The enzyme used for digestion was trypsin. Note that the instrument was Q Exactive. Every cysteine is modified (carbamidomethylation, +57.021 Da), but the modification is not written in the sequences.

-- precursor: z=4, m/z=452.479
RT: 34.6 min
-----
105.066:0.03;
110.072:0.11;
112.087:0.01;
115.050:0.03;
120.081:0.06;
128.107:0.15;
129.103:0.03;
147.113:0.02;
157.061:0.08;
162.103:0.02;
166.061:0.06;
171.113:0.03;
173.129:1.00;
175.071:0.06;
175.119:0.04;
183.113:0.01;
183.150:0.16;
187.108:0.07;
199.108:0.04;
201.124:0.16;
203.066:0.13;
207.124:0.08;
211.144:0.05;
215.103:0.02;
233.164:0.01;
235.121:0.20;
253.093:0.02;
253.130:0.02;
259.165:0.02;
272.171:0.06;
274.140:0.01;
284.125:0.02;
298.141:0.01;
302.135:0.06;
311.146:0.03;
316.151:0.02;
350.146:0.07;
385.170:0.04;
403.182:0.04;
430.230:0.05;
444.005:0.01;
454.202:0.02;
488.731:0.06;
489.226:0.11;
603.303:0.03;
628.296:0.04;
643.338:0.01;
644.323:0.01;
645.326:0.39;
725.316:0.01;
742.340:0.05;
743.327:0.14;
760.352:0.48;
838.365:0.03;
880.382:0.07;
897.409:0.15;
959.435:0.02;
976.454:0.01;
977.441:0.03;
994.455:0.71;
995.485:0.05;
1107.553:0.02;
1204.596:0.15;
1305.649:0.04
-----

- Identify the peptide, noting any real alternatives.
  SISDVTPIPHN[+0.9840]GCRPR (confident)

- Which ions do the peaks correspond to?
  173.129 a2+ | 994.455 y8+ | 760.352 y6+ | 645.326 y5+ | 235.121 int PH | 183.150 int PI-CO | 201.124 b2+ | 897.409 y7+ | 1204.596 y10+ | 743.327 y6-NH3+ | 203.066 int SD | 110.072 imm H | 489.226 y8-NH3++ | 207.124 int PH-CO | 880.382 y7-NH3+ | 350.146 int PHN[+0.9840] | 187.108 int DV-CO | 175.071 int SD-CO | 272.171 y2+ | 302.135 int SDV | 211.144 int PI | 1305.649 y11+ | 199.108 int TP | 628.296 y5-NH3+ | 385.170 b4-H2O+ | 175.119 y1+ | 403.182 b4+ | 977.441 y8-NH3+ | 171.113 int TP-CO | 603.303 b6+ | 316.151 int ISD | 1107.553 y9+ | 215.103 int DV | 253.093 int HN[+0.9840] | 284.125 int SDV-H2O | 183.113 b2-H2O+ | 644.323 y11-H2O++ | 112.087 imm R-NH3 | 298.141 int ISD-H2O

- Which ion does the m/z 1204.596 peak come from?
  The identity of the m/z 1204.596 peak is y10+: the last 10 residues (PIPHNGCRPR), charge 1+.

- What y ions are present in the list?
  y1, y2, y5, y6, y7, y8, y9, y10 and y11.

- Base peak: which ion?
  Peak m/z 173.129 -> a2+: the first 2 residues (SI), charge 1+, minus CO.